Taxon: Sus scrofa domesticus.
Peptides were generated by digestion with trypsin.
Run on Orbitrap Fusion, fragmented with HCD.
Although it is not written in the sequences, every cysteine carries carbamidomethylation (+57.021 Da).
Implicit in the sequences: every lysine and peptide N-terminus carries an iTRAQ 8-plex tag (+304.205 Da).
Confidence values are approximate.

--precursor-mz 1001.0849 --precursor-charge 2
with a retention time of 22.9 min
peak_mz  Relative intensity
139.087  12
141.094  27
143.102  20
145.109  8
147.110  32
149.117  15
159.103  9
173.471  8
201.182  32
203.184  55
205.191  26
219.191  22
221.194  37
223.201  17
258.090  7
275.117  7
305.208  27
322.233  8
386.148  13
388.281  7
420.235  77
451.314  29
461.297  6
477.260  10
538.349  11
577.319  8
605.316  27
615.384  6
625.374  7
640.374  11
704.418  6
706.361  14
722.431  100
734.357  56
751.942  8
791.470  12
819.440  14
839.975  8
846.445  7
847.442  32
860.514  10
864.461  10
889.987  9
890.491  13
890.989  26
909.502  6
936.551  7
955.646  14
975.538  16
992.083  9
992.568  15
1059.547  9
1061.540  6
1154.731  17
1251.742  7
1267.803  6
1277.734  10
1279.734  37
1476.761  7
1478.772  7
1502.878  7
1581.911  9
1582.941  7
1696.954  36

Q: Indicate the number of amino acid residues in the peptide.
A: It has 10 residues.

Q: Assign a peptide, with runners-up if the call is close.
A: N[Deamidated]GQEIKPSSK - 0.99

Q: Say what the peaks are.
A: y4 722.431, b1 420.235, b4 734.357, b6 1279.734, b5 847.442, y1 451.314, b3 605.316, y5 1154.731, prec-NH3 2+ 992.568, a4 706.361, y9 2+ 791.470, y2 538.349, b6 2+ 640.374, b2 477.260, prec-H2O 2+ 992.083, y9 1581.911, a3 577.319, a6 1251.742, y3 625.374, y4-H2O 704.418, y6 1267.803

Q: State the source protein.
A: Myosin-binding protein C, fast-type (MYBPC2, A0A5G2QJC1), residues 392 to 401 (other genes whose proteins hold it: 10).

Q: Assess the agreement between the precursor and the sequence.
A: Computed m/z 1001.0908, giving -5.9 ppm error.

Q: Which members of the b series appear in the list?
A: b1, b2, b3, b4, b5 and b6.

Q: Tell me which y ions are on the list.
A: y1, y2, y3, y4, y5, y6 and y9.